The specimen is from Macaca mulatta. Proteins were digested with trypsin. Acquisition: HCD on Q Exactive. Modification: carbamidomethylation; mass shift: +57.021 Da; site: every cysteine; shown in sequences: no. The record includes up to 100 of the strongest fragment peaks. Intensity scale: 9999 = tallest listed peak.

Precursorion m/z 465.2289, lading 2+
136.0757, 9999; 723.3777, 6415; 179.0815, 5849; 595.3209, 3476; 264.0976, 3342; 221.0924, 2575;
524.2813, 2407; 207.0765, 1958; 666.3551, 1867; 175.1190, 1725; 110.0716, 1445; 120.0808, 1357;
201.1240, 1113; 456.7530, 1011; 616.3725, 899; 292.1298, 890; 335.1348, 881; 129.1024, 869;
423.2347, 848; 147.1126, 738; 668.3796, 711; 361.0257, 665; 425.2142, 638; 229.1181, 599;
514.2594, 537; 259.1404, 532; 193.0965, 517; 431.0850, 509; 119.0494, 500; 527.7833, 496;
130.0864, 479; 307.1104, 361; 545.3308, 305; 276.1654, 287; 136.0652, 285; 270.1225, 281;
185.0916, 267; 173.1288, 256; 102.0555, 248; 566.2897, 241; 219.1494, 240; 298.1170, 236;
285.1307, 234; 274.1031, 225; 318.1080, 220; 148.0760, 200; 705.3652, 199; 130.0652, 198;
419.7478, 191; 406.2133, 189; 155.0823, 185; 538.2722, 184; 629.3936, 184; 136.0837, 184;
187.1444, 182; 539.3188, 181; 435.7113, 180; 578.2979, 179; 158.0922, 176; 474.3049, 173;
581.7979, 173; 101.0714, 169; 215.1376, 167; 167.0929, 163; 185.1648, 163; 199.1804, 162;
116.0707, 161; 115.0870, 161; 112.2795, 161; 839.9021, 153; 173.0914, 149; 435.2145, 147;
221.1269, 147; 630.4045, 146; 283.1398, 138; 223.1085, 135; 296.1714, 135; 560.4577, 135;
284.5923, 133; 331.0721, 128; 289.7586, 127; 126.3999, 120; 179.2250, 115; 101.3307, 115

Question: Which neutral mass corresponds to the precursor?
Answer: Multiplying (m/z − 1.00728) by 2 gives a neutral mass of 928.443 Da.

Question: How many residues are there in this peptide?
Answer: 8 amino acid residues.

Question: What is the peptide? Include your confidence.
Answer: [Carbamyl]-YGAATFTR (confidence 85%)

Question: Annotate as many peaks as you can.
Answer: 120.0808: Imm-F | 136.0757: Imm-Y | 155.0823: int(AT-H2O) | 158.0922: y(1)-NH3+ | 173.0914: int(AT) | 175.1190: y(1)+ | 179.0815: a(1)+ | 207.0765: b(1)+ | 259.1404: y(2)-NH3+ | 264.0976: b(2)+ | 276.1654: y(2)+ | 335.1348: b(3)+ | 423.2347: y(3)+ | 524.2813: y(4)+ | 578.2979: y(5)-NH3+ | 595.3209: y(5)+ | 666.3551: y(6)+ | 705.3652: y(7)-H2O+ | 723.3777: y(7)+

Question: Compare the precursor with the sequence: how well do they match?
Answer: The expected m/z is 465.2274, making the error +3.2 ppm.